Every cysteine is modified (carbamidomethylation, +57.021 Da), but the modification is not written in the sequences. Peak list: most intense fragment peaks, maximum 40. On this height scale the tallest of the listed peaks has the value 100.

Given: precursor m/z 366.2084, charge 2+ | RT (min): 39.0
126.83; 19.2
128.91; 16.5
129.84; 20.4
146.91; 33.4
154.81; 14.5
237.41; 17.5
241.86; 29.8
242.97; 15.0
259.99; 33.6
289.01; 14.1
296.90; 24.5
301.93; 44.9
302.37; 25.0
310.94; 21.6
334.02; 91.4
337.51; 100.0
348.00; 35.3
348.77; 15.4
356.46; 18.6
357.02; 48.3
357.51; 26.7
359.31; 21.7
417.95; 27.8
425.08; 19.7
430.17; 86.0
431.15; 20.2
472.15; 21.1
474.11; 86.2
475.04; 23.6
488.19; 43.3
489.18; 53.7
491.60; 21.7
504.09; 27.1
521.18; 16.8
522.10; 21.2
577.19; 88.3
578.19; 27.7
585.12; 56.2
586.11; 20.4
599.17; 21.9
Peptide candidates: {"GPM[+15.9949]GLLK": "98%"}
Mods: oxidation on M3
Error: -3.4 ppm
Intensity explained: 46%
Observed mass: 730.402 Da
Peak identities: 128.91 y1-H2O | 146.91 y1 | 154.81 b2 | 259.99 y2 | 289.01 y5++ | 301.93 b3 | 337.51 y6++ | 357.02 prec-H2O++ | 430.17 y4 | 431.15 y4 isotope | 472.15 b5 | 577.19 y5 | 578.19 y5 isotope | 585.12 b6 | 586.11 b6 isotope

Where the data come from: The sample originates from Rhizobium cf. leguminosarum. Sample details: material: whole cell lysate; treatment: sulfoquinovose. Digestion enzyme: trypsin. The peptide ions were fragmented by CID; the mass spectrometer was LTQ Orbitrap Elite. The fragment scans are low resolution (about ±0.5 m/z).